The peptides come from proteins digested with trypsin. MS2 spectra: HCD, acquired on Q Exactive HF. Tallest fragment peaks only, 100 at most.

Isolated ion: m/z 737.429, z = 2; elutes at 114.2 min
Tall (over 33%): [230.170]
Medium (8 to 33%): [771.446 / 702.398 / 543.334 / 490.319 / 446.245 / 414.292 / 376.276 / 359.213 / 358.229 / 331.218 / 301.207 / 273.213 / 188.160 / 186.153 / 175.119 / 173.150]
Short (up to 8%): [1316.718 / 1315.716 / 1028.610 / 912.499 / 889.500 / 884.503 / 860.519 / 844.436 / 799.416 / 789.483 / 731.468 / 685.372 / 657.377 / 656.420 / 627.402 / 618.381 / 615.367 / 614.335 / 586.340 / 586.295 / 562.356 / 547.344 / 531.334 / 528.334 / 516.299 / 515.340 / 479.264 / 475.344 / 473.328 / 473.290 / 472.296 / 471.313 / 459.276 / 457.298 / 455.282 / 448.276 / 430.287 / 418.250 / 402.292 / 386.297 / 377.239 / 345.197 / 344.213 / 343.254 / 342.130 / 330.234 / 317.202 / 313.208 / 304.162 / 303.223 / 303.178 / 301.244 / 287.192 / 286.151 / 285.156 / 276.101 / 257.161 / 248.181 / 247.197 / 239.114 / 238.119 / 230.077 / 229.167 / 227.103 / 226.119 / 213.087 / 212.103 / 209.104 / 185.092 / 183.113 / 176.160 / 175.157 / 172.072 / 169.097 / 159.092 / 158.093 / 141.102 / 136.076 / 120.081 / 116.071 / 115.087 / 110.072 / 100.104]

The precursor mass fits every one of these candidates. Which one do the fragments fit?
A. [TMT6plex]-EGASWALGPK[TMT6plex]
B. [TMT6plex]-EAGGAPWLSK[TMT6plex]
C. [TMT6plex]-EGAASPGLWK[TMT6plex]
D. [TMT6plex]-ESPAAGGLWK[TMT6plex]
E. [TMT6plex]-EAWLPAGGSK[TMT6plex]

Option D.

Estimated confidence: 0.99
Fragment ions:
* 159.092 = immonium W
* 230.170 = cleaved tag
* 331.218 = a1
* 359.213 = b1
* 376.276 = y1
* 418.250 = a2
* 446.245 = b2
* 562.356 = y2
* 586.340 = a4
* 614.335 = b4
* 657.377 = a5
* 685.372 = b5
* 789.483 = y5
* 799.416 = b7
* 860.519 = y6
* 884.503 = a8
* 912.499 = b8
* 1028.610 = y8
Apparently also in the isolation window: [TMT6plex]-NLAVFDGPEQR (2+, m/z 737.90): y1 175.119, y2 303.178, b2 457.298, b3 528.334, y5 586.295, b4 627.402, b6 889.500